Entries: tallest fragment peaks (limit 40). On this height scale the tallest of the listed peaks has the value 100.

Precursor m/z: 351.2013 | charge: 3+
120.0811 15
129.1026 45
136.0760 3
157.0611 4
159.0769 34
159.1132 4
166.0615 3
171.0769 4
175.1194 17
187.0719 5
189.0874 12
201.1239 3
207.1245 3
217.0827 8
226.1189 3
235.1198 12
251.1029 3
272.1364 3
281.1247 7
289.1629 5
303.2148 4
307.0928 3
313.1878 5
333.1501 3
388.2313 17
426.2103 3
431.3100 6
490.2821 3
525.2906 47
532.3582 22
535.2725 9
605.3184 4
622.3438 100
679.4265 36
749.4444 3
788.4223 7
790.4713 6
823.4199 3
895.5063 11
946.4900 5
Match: GVSEFTKKR, 0.99
Modifications: none; Formula: C46H78N14O14; Mass error: -0.1 ppm; Explained intensity: 33%; Bond coverage: 6 of 8; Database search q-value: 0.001; Protein: Cell division cycle 5-like protein (CDC5L, Q99459); Location: 284-292; Measured neutral mass: 1050.582 Da; Stretches of unproven order: G1-V2, S3-E4
Matched peaks: 175.1194 -> y1, 303.2148 -> y2, 431.3100 -> y3, 532.3582 -> y4, 679.4265 -> y5, 895.5063 -> y7, 226.1189 -> b3-H2O, 129.1026 -> a2, 120.0811 -> Imm-F

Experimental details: Organism: Homo sapiens. The sample: material: lung tumor tissue; clinical group: non-small cell lung carcinoma; extract: MHC class I immunoprecipitation (W6/32), eluted peptides. The experiment did not involve protease digestion of the sample. The instrument used was orbitrap.